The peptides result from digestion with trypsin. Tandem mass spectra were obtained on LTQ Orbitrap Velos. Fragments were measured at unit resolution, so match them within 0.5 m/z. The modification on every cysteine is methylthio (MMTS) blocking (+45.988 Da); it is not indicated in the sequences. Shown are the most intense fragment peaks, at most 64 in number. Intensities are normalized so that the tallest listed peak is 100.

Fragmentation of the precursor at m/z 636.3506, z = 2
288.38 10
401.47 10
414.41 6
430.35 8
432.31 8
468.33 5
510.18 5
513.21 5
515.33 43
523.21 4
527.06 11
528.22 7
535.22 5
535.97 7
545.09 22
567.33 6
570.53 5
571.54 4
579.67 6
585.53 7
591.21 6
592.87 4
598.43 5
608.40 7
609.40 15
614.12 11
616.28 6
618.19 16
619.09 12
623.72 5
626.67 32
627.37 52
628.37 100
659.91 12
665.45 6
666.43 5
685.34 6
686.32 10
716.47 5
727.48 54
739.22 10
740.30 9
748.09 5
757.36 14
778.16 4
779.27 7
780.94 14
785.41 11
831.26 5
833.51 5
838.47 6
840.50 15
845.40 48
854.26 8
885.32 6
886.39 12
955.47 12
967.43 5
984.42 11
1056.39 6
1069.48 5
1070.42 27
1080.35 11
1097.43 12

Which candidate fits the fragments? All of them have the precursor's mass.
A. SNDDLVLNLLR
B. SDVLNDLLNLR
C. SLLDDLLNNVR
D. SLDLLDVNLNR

A
Matched b and y fragment ions: 15 for A, 9 for B, 3 for C and 3 for D.

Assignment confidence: firm
Marked peaks: y2 at 288.38 | y3 at 401.47 | y4 at 515.33 | b5 at 545.09 | y10^2 at 592.87 | parent-H2O^2 at 627.37 | y5 at 628.37 | y6 at 727.48 | b7-H2O at 739.22 | b7 at 757.36 | y7 at 840.50 | b8-NH3 at 854.26 | y8 at 955.47 | b9-NH3 at 967.43 | b9 at 984.42 | a10 at 1069.48 | y9 at 1070.42 | b10-NH3 at 1080.35 | b10 at 1097.43